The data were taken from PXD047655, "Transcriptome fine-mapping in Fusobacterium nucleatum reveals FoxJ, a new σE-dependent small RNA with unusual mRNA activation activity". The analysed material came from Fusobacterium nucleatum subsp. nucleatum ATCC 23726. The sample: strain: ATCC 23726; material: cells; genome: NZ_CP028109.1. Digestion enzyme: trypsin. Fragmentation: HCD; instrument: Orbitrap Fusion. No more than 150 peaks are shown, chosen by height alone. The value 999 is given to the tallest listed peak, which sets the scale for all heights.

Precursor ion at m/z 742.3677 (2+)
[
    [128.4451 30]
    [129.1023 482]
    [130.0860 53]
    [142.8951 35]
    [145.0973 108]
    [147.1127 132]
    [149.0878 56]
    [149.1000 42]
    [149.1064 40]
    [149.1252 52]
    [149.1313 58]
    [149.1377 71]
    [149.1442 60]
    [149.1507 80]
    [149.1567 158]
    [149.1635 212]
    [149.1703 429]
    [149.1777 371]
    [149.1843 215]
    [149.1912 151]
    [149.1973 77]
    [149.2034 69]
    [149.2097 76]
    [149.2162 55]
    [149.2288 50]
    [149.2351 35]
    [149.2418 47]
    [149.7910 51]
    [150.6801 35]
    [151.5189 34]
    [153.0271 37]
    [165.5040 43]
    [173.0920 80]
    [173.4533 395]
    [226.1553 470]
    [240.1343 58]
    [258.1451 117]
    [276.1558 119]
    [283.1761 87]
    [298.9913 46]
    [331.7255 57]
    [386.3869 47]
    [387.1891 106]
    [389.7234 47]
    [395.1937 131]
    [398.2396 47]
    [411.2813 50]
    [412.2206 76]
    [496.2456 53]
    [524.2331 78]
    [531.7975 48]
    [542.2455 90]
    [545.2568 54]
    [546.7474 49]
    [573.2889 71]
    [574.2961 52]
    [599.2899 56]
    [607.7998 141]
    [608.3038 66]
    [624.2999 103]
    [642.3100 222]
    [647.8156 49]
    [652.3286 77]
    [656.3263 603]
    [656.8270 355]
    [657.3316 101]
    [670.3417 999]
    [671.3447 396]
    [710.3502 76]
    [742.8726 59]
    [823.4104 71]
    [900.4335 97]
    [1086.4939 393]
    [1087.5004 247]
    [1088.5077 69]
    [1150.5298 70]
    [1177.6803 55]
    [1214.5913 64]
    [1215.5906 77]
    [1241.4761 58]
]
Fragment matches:
y1 147.1127
y2 276.1558
y5 573.2889
y6 670.3417
y8 900.4335
y10 1086.4939
y11 1214.5913
y11 2+ 607.7998
y12 2+ 656.3263
b2 173.0920
b4 398.2396
y1-H2O 129.1023
y1-NH3 130.0860
y2-H2O 258.1451
y3-H2O 387.1891
y6-H2O 652.3286
y11-NH3 2+ 599.2899
y12-NH3 2+ 647.8156
b10-NH3 2+ 496.2456
a2 145.0973
int PKG 283.1761
int EPPA 395.1937
int PKGE 412.2206
int PPAEE 524.2331
int PKGETE 642.3100
y5 isotope 574.2961
y11 2+ isotope 608.3038
y12 2+ isotope 656.8270
y12 2+ 2nd isotope 657.3316
y6 isotope 671.3447
y10 isotope 1087.5004
y10 2nd isotope 1088.5077
y11 isotope 1215.5906
Proposed sequence: TAPKGETEPPAEEK
Est. probability: 0.99
Runners-up: none found
Modified residues: none; Formula: C63H102N16O25; Precursor error: +0.4 ppm; Bond coverage: 8 of 13; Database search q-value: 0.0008; From protein: DNA-directed RNA polymerase subunit beta (rpoB, Q8RHI6); Species: Fusobacterium nucleatum